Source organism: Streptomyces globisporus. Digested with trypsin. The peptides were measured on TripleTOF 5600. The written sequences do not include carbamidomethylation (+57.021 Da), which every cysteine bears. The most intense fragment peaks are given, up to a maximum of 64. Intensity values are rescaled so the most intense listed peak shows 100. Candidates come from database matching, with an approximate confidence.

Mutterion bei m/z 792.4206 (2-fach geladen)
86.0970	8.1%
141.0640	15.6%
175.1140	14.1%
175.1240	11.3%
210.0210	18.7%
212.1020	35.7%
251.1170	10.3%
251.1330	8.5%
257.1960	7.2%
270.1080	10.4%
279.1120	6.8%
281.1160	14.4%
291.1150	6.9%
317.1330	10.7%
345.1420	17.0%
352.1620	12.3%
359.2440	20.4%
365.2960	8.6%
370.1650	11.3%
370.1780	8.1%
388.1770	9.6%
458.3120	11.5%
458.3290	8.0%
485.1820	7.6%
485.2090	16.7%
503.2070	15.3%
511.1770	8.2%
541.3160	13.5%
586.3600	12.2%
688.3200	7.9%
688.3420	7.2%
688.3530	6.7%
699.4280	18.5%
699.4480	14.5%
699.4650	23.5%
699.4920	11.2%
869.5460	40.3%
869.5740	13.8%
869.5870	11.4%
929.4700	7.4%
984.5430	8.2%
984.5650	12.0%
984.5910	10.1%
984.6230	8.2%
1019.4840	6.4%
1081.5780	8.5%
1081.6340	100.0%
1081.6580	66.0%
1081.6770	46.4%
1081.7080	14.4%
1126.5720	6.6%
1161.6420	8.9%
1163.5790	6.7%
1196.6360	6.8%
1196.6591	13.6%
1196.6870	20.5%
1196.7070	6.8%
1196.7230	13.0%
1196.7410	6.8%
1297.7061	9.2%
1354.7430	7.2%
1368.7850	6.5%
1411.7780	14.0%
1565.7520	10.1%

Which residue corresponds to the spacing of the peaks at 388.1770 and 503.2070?
Taking the difference yields 115.0300, in agreement with aspartate (D), residue mass 115.0269.

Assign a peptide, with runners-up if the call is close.
GTAGTDPDGILQVALR, probability 99%

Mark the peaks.
359.2440 → y3+
458.3120 → y4+
586.3600 → y5+
699.4480 → y6+
869.5460 → y8+
984.5910 → y9+
1081.6340 → y10+
541.3160 → y10++
1196.6591 → y11+
1297.7061 → y12+
1354.7430 → y13+
388.1770 → b5+
503.2070 → b6+
141.0640 → b2-H2O+
212.1020 → b3-H2O+
370.1780 → b5-H2O+
270.1080 → int(PDG)
345.1420 → int(AGTD)
86.0970 → immonium L/I

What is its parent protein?
Delta-aminolevulinic acid dehydratase (SGL43_05931, A0ABN8VBC0), residues 95 to 110.

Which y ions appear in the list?
y3, y4, y5, y6, y8, y9, y10, y11, y12 and y13.

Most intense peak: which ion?
The ion y10+ accounts for m/z 1081.6340: the last 10 residues (PDGILQVALR), charge 1+.

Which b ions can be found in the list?
b5 and b6.